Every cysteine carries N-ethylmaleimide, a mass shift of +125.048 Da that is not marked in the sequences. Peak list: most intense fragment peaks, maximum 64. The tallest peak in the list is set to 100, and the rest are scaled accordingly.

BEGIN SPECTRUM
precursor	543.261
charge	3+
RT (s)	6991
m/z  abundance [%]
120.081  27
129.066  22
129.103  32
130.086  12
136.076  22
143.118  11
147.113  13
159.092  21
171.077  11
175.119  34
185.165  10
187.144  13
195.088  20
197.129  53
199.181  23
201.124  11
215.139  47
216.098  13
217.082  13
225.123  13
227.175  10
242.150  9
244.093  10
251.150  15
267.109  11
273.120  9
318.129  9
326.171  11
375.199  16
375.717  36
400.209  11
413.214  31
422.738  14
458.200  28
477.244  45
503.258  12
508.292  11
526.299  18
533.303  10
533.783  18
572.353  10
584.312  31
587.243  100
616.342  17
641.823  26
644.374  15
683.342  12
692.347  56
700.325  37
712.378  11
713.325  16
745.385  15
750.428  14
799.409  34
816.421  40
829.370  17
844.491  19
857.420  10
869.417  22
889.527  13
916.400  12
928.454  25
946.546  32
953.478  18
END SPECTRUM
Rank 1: RDADELESWIHEK
Reliability: 99%
Chemical formula: C70H106N20O25
Explained intensity: 30%
Backbone bonds with an ion: 8 of 12
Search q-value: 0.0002
Protein: Spectrin alpha chain (alpha-Spec, P13395)
Location: 54-66
Neutral mass: 1626.761 Da
Annotation: {"147.113": "y1", "413.214": "y3", "526.299": "y4", "712.378": "y5", "799.409": "y6", "400.209": "y6++", "928.454": "y7", "458.200": "b4", "587.243": "b5", "700.325": "b6", "829.370": "b7", "916.400": "b8", "129.103": "y1-H2O", "130.086": "y1-NH3", "508.292": "y4-H2O", "159.092": "imm(W)"}
Looks chimeric with: EITDTLHAELQAER, charge 3, m/z 542.61; its peaks: y1 175.119, y3 375.199, y4 503.258, y5 616.342, y6 745.385, y7 816.421, y8 953.478

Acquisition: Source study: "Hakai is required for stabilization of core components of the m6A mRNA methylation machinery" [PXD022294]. Biological source: Drosophila melanogaster. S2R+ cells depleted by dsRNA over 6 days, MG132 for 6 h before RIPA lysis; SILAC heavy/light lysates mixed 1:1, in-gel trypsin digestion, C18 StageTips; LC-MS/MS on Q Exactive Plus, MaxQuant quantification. Sample conditions: strain: S2R+; material: cells; genotype: control knockdown (lacZ dsRNA). The digesting enzyme was trypsin. The measurements used Q Exactive Plus as the mass spectrometer and HCD for fragmentation.